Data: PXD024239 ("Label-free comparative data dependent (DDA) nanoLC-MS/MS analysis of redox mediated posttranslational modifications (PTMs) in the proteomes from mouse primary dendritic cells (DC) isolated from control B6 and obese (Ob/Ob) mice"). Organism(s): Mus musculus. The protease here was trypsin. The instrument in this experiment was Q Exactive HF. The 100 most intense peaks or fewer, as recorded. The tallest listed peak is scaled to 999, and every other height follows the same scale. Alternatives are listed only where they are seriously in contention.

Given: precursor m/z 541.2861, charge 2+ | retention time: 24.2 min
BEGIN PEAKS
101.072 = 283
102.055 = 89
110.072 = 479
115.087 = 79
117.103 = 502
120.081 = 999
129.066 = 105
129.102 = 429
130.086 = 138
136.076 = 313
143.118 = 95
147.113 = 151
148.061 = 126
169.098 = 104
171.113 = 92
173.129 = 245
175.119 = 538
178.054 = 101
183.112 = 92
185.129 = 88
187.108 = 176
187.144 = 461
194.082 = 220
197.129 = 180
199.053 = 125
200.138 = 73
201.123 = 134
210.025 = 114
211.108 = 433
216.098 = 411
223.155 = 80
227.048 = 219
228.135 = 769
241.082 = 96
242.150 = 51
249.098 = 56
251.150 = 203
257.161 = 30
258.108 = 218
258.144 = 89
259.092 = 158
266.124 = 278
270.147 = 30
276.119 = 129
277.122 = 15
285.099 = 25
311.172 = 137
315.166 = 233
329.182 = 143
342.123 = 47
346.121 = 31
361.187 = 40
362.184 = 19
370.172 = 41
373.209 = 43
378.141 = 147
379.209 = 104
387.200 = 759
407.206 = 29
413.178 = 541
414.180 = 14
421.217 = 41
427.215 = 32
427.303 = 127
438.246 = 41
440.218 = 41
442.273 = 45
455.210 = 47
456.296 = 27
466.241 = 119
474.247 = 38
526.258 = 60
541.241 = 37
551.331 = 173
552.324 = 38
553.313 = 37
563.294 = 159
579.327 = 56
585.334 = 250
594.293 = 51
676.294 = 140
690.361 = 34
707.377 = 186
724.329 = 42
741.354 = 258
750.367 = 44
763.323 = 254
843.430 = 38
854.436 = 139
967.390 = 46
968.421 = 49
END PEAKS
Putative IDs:
#1 VQISQLHQE (almost certain)
PTMs: none; Molecular formula: C46H76N14O16; Monoisotopic mass: 1080.5564 Da; Precursor mass error: +1.2 ppm; Share of listed intensity explained: 29%; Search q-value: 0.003; Neutral mass: 1080.558 Da; Specificity: one end was not made by the enzyme
Labelled peaks:
imm Q	101.072
imm E	102.055
imm H	110.072
y1	148.061
a2	200.138
b2-NH3	211.108
b2	228.135
y2-H2O	258.108
y2-NH3	259.092
y2	276.119
y2 M+1	277.122
int. QIS-H2O	311.172
int. QIS	329.182
int. QLH	379.209
y3	413.178
y3 M+1	414.180
int. SQLH	466.241
y4	526.258
y6-NH3	724.329
y6	741.354
y7	854.436